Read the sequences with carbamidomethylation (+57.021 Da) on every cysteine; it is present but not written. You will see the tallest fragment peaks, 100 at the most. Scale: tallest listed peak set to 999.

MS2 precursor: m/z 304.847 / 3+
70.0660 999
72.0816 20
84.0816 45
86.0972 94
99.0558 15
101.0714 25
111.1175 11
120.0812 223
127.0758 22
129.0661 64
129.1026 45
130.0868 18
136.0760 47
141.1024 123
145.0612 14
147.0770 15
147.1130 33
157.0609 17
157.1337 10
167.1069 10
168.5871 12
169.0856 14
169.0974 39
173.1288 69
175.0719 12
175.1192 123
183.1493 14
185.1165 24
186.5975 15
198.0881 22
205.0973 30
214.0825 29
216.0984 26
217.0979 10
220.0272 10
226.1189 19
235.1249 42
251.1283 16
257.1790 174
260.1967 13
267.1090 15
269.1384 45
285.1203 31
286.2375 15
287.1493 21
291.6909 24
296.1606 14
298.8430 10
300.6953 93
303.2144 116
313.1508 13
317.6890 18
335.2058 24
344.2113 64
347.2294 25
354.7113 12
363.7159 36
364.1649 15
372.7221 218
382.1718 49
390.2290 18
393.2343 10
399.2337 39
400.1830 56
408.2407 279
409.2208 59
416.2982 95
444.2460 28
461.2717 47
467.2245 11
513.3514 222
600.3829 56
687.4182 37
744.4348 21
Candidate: PAGSSPLKR, probability 99%
Mods: none; Elemental formula: C39H69N13O12; Share of listed intensity explained: 74%; Cleavages seen: 8 of 8; Protein: H/ACA ribonucleoprotein complex subunit CBF5 (CBF5, P33322); Residues: 43-51; Observed mass: 911.519 Da
Identified fragments:
175.1192	y(1)
303.2144	y(2)
416.2982	y(3)
513.3514	y(4)
257.1790	y(4)++
600.3829	y(5)
300.6953	y(5)++
687.4182	y(6)
344.2113	y(6)++
744.4348	y(7)
372.7221	y(7)++
408.2407	y(8)++
169.0974	b(2)
226.1189	b(3)
313.1508	b(4)
400.1830	b(5)
291.6909	y(5)-H2O++
335.2058	y(6)-H2O++
363.7159	y(7)-H2O++
399.2337	y(8)-H2O++
382.1718	b(5)-H2O
141.1024	a(2)
298.8430	parent-H2O+++
101.0714	int AG-CO
129.0661	int AG
145.0612	int GS
147.0770	int SS-CO
157.0609	int SS-H2O
175.0719	int SS
198.0881	int AGS-H2O
216.0984	int AGS
70.0660	P immonium
84.0816	K-NH3 immonium
86.0972	L/I immonium

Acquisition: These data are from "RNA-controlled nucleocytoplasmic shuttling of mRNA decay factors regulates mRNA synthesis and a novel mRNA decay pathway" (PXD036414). Sample origin: Saccharomyces cerevisiae. Sample details: treatment: anti-FLAG pull-down (bait Xrn1-FLAG); extract: SDS-PAGE in-gel tryptic digest. Digestion was done with trypsin. Instrument: Q Exactive; fragmentation: HCD.